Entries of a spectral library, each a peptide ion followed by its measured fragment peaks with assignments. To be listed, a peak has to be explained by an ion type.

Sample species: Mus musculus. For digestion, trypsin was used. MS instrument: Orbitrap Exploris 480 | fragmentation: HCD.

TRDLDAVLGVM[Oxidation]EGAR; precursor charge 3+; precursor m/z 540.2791
175.120 / 11 "y1";
303.177 / 15 "y3";
432.222 / 13 "y4";
579.258 / 25 "y5";
601.301 / 33 "b5";
671.349 / 58 "y7-CH4SO";
672.335 / 100 "b6";
735.338 / 52 "y7";
743.406 / 26 "a7";
771.399 / 66 "b7";
784.435 / 18 "y8-CH4SO";
941.513 / 15 "b9"
Est. probability: 99%

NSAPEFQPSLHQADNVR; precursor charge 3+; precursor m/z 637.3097
175.120 / 15 "y1";
184.072 / 14 "b2-H2O";
185.056 / 13 "b2-NH3";
199.108 / 19 "internal PE-CO";
202.081 / 46 "b2";
227.103 / 37 "internal PE";
255.107 / 16 "b3-H2O";
273.119 / 13 "b3";
374.172 / 22 "internal PEF";
388.233 / 12 "y3";
560.287 / 9 "y10-NH3²⁺";
568.794 / 39 "y10²⁺";
574.296 / 19 "y5";
624.315 / 25 "y11-NH3²⁺";
702.356 / 16 "y6";
770.868 / 16 "y13²⁺";
819.409 / 21 "y14²⁺";
839.417 / 23 "y7";
1136.582 / 100 "y10";
1264.617 / 13 "y11"
Est. probability: 99%